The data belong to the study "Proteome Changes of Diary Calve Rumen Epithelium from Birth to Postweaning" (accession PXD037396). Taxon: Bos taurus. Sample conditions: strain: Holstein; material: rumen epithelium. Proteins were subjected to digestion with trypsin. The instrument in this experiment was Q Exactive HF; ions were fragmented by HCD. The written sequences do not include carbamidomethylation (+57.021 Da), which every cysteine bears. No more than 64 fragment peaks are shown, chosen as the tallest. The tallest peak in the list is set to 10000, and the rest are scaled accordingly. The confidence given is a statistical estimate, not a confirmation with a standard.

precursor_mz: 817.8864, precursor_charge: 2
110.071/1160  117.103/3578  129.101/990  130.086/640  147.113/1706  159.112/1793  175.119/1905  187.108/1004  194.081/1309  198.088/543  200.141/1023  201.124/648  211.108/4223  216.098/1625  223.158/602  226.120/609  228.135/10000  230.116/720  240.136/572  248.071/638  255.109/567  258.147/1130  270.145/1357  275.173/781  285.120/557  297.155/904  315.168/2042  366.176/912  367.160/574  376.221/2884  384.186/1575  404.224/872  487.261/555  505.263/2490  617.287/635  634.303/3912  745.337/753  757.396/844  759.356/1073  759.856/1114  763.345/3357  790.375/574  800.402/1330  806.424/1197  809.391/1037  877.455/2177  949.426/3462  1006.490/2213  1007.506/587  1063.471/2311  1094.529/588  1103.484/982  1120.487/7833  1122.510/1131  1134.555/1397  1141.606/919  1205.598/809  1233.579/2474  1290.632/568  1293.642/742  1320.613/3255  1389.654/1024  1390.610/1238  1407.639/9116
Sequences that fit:
1. VQSSLGNWEEETQK [0.99]
Monoisotopic mass: 1633.7584 Da | Error: -0.1 ppm | Bonds covered: 12 of 13 | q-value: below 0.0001 | Protein: Laminin subunit gamma-2 (LAMC2, A0AAA9ST58) | Residues: 893-906 | Organism: Bos taurus | Measured neutral mass: 1633.758 Da | Stretches of unproven order: V1-Q2
Peaks accounted for:
b2	228.135
y12	1407.639
y9	1120.487
b2-17	211.108
y5	634.303
y7	949.426
y6	763.345
y11	1320.613
y3	376.221
y4	505.263
y10	1233.579
y8	1063.471
b3	315.168
y1	147.113
internal QS	216.098
b4-18	384.186
y12-17	1390.610
y2-17	258.147
y13-18(2+) 13C	759.856
y13-18(2+)	759.356
y12-18	1389.654
a2	200.141
y1-18	129.101
y9-17	1103.484
b3-18	297.155
y2	275.173
y6-18	745.337
internal TQ	230.116
internal SL	201.124
y1-17	130.086
y10(2+)	617.287
internal QS-18	198.088